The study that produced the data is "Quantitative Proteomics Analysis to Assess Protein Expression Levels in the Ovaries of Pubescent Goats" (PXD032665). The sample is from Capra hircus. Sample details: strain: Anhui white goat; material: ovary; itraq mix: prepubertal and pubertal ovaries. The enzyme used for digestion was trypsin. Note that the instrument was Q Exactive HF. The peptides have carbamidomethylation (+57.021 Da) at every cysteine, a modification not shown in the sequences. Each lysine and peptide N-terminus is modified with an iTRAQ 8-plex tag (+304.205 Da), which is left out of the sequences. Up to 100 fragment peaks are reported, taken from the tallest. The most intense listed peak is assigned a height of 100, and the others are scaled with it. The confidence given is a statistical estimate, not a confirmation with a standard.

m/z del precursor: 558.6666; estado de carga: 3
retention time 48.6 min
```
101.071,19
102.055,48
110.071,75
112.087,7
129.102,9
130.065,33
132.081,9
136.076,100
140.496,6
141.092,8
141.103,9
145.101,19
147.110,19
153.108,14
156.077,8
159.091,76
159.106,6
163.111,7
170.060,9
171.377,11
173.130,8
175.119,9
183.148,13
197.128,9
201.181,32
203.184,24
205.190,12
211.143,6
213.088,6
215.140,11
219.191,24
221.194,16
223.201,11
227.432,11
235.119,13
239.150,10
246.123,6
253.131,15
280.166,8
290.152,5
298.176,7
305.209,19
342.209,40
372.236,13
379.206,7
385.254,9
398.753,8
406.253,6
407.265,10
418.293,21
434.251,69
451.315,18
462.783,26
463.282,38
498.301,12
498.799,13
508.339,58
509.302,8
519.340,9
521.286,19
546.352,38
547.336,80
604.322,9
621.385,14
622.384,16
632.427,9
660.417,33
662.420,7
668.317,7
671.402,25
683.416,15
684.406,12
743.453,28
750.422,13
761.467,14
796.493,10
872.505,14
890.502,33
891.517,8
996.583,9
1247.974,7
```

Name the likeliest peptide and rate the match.
1. ELLTELYGK	99%

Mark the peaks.
136.076 imm(Y); 547.336 b2; 434.251 b1; 508.339 y2; 102.055 imm(E); 890.502 b5; 660.417 b3; 743.453 b4-H2O; 671.402 y3; 305.209 cleaved tag; 451.315 y1; 761.467 b4; 872.505 b5-H2O; 632.427 a3; 519.340 a2; 996.583 y6-H2O; 406.253 a1

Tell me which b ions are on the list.
b1, b2, b3, b4 and b5.

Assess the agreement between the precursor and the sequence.
The error is -4.8 ppm, given a calculated m/z of 558.6693.

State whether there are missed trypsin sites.
No.